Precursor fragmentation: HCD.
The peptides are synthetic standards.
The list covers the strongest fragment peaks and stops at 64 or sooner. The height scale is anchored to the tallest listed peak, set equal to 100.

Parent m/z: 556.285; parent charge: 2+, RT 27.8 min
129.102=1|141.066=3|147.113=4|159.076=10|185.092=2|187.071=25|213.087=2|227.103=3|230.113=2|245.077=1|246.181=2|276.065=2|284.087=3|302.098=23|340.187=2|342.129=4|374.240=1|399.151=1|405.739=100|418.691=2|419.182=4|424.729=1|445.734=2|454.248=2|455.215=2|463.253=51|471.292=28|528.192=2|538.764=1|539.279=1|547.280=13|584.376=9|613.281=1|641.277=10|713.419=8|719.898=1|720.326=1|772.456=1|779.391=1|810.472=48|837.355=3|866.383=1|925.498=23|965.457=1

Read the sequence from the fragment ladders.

With a charge of 2+, the precursor at m/z 556.285 amounts to 1110.555 Da as a neutral molecule.

y ions in order from the C-terminus, measured from water plus a proton (19.018):
y1 147.113: +128.095 = K
y2 246.181: +99.068 = V
y? 374.240: +128.059 = a gap that may be Q, or A + G (this step gives no order)
y? 471.292: +97.052 = P
y? 584.376: +113.084 = L/I
y? 713.419: +129.043 = E
y? 810.472: +97.053 = P
y? 925.498: +115.026 = D
Between the last y ion and the whole peptide (MH+): 186.06 = a gap that may be W, or A + D, or E + G (this step gives no order)

b-ion ladder, read starting at the N-terminus, from a single proton (1.007):
b? 187.071: +186.064 = a gap that may be W, or A + D, or E + G (this step gives no order)
b? 302.098: +115.027 = D
b? 399.151: +97.053 = P
b? 528.192: +129.041 = E
b? 641.277: +113.085 = L/I
b? 866.383: +225.106 = a gap that may be P + Q (this step gives no order)
b? 965.457: +99.074 = V
From the final b ion to the whole peptide (MH+ minus water): 128.10 = K

From these steps alone: [gap 186.064]DPELP[gap 128.059]VK. Each L may be isoleucine.

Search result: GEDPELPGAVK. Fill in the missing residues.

186.064 = GE (calculated 186.064)
128.059 = GA (calculated 128.059)
Peptide mass: 1110.556 Da (calculated).

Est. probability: 0.99
Ion assignments:
y(1) +K	147.113
y(2) +V	246.181
y(4) +GA	374.240
y(5) +P	471.292
y(6) +L	584.376
y(7) +E	713.419
y(8) +P	810.472
y(8)^2+	405.739
y(9) +D	925.498
y(9)^2+	463.253
b(2) +GE	187.071
b(3) +D	302.098
b(4) +P	399.151
b(5) +E	528.192
b(6) +L	641.277
b(9) +PGA	866.383
b(10) +V	965.457
y(1)-H2O	129.102
y(9)-H2O^2+	454.248
b(3)-H2O	284.087
b(7)-H2O	720.326
a(2)	159.076
a(6)	613.281
prec-H2O^2+	547.280
int DP-CO	185.092
int DP	213.087
int PE	227.103
int ED	245.077
int PEL	340.187
int EDP	342.129
int DPEL	455.215